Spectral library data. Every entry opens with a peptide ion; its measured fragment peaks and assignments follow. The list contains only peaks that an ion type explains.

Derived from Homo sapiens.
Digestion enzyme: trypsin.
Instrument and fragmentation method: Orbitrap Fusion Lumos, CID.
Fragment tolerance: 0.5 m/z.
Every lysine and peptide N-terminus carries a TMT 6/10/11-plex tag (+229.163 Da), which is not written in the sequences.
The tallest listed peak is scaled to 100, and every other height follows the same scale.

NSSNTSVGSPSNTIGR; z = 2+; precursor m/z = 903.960
344.13 6 b1
431.05 4 b2
518.18 4 b3
560.17 2 y5
632.16 7 b4
633.12 3 b4 isotope
705.31 4 a5
733.16 9 b5
734.27 5 b5 isotope
744.29 15 y7
802.32 7 b6-18
803.37 7 b6-17
820.27 12 b6
821.27 8 b6 isotope
831.34 4 y8
871.42 7 y9-17
872.49 5 y9-17 isotope
888.35 21 y9
891.36 7 a7
895.67 100 precursor-17^2+
987.36 3 y10
1045.32 3 b9-18
1046.32 4 b9-17
1063.31 14 b9
1074.38 5 y11
1376.49 2 y14
1446.54 2 y15-17
1463.52 3 y15
1632.65 5 b15
1633.66 6 b15 isotope
Probability correct: 99%

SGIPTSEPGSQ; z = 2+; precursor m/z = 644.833
370.03 6 y4-18
388.05 77 y4
389.03 11 y4 isotope
487.06 29 b3
488.04 5 b3 isotope
517.02 3 y5
635.85 23 precursor-18^2+
685.20 5 b5
686.12 1 b5 isotope
772.27 4 b6
802.24 29 y8
803.25 7 y8 isotope
901.26 100 b7
902.33 24 b7 isotope
1055.31 1 b9
1142.28 6 b10
1143.28 4 b10 isotope
Probability correct: 99%